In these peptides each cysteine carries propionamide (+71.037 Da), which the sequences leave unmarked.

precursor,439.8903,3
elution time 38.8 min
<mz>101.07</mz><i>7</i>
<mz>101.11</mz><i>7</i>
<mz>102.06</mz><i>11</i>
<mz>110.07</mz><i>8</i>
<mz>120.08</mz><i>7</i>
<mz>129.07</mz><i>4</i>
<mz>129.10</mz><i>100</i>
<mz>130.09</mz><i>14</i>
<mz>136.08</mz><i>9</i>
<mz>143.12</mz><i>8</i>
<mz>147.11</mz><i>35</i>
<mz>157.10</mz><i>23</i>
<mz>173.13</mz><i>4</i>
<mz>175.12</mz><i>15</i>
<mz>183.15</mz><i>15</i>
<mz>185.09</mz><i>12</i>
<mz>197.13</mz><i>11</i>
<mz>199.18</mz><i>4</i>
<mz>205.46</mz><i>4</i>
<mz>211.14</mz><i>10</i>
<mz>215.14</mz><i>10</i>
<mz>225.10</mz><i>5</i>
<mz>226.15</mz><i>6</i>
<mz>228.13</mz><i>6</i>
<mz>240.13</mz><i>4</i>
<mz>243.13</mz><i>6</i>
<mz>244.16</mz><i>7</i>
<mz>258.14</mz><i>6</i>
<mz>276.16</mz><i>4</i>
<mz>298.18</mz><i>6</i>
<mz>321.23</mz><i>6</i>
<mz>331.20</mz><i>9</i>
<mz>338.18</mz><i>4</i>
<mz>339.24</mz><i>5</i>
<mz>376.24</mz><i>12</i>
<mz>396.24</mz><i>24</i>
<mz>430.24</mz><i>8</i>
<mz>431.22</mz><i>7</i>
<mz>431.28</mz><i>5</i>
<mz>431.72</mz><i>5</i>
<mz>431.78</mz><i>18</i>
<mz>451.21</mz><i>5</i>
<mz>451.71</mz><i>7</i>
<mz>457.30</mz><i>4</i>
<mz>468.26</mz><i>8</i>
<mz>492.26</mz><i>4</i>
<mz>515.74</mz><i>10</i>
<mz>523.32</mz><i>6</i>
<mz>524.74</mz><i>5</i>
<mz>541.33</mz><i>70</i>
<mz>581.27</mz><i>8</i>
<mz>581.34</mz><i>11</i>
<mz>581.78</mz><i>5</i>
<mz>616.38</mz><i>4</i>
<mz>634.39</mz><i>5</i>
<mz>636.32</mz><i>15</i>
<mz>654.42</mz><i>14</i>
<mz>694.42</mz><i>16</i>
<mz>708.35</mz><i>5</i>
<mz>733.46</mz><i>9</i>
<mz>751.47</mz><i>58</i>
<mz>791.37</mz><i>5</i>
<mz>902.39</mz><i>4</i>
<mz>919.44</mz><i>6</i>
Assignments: 147.11 [y1 +K], 276.16 [y2 +E], 791.37 [y6], 919.44 [y7 +Q], 524.74 [y8^2 +E], 157.10 [b2 +GV], 130.09 [y1-NH3], 258.14 [y2-H2O], 451.21 [y7-H2O^2], 451.71 [y7-NH3^2], 515.74 [y8-H2O^2], 129.10 [a2], 101.07 [Imm-Q], 101.11 [Imm-K], 102.06 [Imm-E]
Possible identities: {"GVLEQEEKEEK": 0.99}
PTMs: none; Elemental formula: C55H92N14O23; Intensity explained: 32%; Cleavages seen: 6 of 10; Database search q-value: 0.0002; Observed mass: 1316.649 Da

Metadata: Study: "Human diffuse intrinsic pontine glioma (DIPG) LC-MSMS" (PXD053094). Sample organism: Homo sapiens. Experimental condition: material: anti-Flag immunoprecipitate from whole-cell lysate; extract: Flag affinity pull-down, SDS-PAGE gel bands. The proteins underwent trypsin digestion. The spectra come from Q Exactive HF, and fragmentation was by HCD.